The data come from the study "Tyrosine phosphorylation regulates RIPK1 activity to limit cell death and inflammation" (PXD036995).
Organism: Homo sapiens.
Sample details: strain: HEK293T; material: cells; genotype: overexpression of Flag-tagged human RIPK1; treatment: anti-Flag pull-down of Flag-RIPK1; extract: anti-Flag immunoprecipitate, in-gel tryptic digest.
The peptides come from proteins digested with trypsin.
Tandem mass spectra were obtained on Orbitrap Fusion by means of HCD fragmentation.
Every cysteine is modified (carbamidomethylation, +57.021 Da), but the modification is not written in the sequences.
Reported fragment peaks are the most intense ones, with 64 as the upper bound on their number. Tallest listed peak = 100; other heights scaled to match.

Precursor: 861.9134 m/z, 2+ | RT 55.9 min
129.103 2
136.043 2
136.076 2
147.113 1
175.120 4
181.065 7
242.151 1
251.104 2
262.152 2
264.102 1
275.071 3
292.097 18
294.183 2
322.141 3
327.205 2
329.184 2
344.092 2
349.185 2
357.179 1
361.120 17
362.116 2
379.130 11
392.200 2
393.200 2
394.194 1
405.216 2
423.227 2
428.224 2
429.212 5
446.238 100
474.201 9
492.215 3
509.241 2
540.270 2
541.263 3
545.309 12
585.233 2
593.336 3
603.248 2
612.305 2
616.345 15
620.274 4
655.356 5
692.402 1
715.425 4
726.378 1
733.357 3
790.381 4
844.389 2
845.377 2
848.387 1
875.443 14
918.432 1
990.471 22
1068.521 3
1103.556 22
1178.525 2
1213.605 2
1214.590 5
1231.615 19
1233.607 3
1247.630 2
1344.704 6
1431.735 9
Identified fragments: 175.120: y_1 +R, 262.152: y_2 +S, 349.185: y_3 +S, 446.238: y_4 +P, 545.309: y_5 +V, 616.345: y_6 +A, 875.443: y_8 +CV, 990.471: y_9 +D, 1103.556: y_10 +L, 1231.615: y_11 +Q, 1344.704: y_12 +L, 1431.735: y_13 +S, 292.097: b_2 +M[Dioxidation]Q, 379.130: b_3 +S, 492.215: b_4 +L, 620.274: b_5 +Q, 733.357: b_6 +L, 848.387: b_7 +D, 1178.525: b_10 +CVA, 428.224: y_4-18, 429.212: y_4-17, 1213.605: y_11-18, 1214.590: y_11-17, 275.071: b_2-17, 361.120: b_3-18, 474.201: b_4-18, 603.248: b_5-17, 136.043: a_1, 264.102: a_2, 242.151: int LQ, 329.184: int QSL, 357.179: int QLD
Putative peptide: M[Dioxidation]QSLQLDCVAVPSSR
Reliability: fairly high
Elemental formula: C69H119N21O26S2 | Calculated monoisotopic mass: 1721.8077 Da | Backbone bonds with an ion: 12 of 14 | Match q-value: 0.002 | Protein match: Receptor-interacting serine/threonine-protein kinase 1 (RIPK1, Q13546) | Protein positions: 318-332 | Taxon: Homo sapiens | Observed mass: 1721.812 Da